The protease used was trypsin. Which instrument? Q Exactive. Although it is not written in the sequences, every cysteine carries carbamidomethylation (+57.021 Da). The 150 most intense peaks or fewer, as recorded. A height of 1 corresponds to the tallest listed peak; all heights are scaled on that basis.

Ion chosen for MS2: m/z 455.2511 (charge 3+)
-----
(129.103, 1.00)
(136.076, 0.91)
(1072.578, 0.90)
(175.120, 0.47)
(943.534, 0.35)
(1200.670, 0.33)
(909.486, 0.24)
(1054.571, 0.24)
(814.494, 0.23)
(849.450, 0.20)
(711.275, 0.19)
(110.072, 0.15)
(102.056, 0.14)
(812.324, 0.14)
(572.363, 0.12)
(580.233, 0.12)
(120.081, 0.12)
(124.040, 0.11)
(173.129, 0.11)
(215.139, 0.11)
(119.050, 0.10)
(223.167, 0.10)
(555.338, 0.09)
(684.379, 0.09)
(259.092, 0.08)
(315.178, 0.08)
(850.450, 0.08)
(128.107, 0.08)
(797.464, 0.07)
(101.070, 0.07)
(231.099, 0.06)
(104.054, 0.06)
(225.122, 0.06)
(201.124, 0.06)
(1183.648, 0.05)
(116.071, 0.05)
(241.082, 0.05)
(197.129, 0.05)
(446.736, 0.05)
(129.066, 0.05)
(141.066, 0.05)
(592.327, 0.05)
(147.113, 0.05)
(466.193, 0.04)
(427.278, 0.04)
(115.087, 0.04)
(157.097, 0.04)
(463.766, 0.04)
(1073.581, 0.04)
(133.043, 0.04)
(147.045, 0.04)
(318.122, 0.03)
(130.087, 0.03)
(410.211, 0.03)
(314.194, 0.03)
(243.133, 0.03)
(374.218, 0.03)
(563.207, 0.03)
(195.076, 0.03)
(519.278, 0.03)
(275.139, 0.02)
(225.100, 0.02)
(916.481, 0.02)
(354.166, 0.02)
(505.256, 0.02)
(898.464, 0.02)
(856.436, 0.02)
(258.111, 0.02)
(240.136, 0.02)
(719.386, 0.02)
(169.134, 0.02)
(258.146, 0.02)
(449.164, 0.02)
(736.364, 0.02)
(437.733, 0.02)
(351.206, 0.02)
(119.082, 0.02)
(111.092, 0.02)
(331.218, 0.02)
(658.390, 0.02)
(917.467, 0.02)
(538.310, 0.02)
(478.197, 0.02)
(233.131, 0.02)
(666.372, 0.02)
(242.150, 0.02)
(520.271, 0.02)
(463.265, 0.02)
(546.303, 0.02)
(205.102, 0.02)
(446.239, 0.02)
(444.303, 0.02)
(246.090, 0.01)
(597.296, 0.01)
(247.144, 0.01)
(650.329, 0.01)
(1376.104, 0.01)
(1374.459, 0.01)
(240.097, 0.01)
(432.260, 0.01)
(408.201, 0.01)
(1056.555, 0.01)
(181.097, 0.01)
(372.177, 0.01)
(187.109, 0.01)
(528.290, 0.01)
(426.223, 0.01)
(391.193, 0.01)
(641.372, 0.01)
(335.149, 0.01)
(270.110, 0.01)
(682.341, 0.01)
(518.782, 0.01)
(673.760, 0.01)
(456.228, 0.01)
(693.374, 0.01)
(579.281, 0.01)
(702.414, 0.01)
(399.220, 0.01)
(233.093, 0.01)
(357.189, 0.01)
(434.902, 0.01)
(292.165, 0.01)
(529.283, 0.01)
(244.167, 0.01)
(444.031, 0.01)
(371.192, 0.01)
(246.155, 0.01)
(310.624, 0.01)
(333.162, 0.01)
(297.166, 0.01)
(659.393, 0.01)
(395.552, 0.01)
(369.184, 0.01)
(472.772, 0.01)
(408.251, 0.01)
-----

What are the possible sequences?
* YKEELEQLRR (99%)

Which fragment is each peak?
175.120 [y1] | 331.218 [y2] | 444.303 [y3] | 572.363 [y4] | 351.206 [y5^2+] | 814.494 [y6] | 943.534 [y7] | 1072.578 [y8] | 1200.670 [y9] | 292.165 [b2] | 314.194 [y2-NH3] | 427.278 [y3-NH3] | 555.338 [y4-NH3] | 684.379 [y5-NH3] | 797.464 [y6-NH3] | 463.265 [y7-H2O^2+] | 1054.571 [y8-H2O] | 1183.648 [y9-NH3] | 592.327 [y9-NH3^2+] | 275.139 [b2-NH3] | 215.139 [EL-CO internal] | 225.122 [EL-H2O internal] | 231.099 [EE-CO internal] | 240.097 [EQ-H2O internal] | 240.136 [KE-H2O internal] | 241.082 [EE-H2O internal] | 242.150 [QL internal] | 243.133 [EL internal] | 258.111 [EQ internal] | 258.146 [KE internal] | 259.092 [EE internal] | 354.166 [EEL-H2O internal] | 371.192 [LEQ internal] | 372.177 [EEL internal] | 101.070 [imm(Q)] | 102.056 [imm(E)] | 136.076 [imm(Y)] | 1073.581 [y8 M+1]
Likely also present: VTMNMCR [z=2] - 201.124 [b2] | 335.149 [y2] | 466.193 [y3] | 580.233 [y4] | 711.275 [y5] | 812.324 [y6]